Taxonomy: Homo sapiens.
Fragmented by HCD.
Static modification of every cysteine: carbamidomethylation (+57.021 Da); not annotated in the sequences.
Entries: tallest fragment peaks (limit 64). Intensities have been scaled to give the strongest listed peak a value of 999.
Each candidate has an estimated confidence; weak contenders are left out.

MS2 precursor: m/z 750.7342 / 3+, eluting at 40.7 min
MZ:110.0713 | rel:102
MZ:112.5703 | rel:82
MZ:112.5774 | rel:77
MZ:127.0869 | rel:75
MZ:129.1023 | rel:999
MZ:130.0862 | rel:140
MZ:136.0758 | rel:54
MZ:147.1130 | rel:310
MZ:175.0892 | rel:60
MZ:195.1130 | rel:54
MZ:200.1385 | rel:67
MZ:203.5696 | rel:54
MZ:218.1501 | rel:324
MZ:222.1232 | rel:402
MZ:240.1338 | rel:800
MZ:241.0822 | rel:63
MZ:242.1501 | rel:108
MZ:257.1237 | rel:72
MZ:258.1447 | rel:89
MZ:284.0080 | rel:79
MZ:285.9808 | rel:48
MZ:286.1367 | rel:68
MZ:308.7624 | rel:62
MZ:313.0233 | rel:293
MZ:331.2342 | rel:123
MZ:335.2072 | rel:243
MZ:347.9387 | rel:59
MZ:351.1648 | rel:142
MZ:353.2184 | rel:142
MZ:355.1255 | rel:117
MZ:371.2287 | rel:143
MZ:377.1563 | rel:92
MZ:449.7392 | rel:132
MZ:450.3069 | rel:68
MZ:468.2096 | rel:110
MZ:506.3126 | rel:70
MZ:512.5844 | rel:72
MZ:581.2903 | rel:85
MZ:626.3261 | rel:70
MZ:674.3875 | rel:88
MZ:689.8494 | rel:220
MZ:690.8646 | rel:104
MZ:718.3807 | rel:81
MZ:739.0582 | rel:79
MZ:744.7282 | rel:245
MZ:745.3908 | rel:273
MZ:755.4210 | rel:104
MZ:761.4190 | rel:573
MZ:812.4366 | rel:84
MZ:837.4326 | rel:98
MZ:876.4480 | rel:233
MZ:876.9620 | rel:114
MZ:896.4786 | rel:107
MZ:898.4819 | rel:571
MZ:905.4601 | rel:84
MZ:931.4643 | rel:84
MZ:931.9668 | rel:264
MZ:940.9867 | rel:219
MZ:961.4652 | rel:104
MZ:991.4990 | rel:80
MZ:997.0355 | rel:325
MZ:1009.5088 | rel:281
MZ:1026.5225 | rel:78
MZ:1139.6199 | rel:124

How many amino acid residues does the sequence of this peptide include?
Residue count: 19.

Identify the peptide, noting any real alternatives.
- [+42.0106]-SKLQENLQQLQHSTNQLAK: near certain

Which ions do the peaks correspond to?
H immonium 110.0713, y1-H2O 129.1023, y1-NH3 130.0862, y1 147.1130, y2-H2O 200.1385, y2 218.1501, b2-H2O 240.1338, int(LQ) 242.1501, int(QQ) 257.1237, b2 258.1447, y3 331.2342, b3-H2O 353.2184, b3 371.2287, y8++ 449.7392, y6 674.3875, y12-NH3++ 689.8494, parent-H2O+++ 744.7282, b12++ 745.3908, y7 761.4190, b7-H2O 837.4326, y15++ 876.4480, y8 898.4819, y16-H2O++ 931.4643, y16-NH3++ 931.9668, y17++ 997.0355, y9-NH3 1009.5088, y9 1026.5225, y10 1139.6199

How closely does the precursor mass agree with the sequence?
Calc. m/z 750.7327, error +1.9 ppm.

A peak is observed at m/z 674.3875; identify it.
The ion at m/z 674.3875 is y6, corresponding to the last 6 residues (TNQLAK), charge 1+.

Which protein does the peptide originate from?
Syntaxin-12 (STX12, Q86Y82), residues 57 to 75.

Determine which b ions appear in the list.
b2, b3 and b12.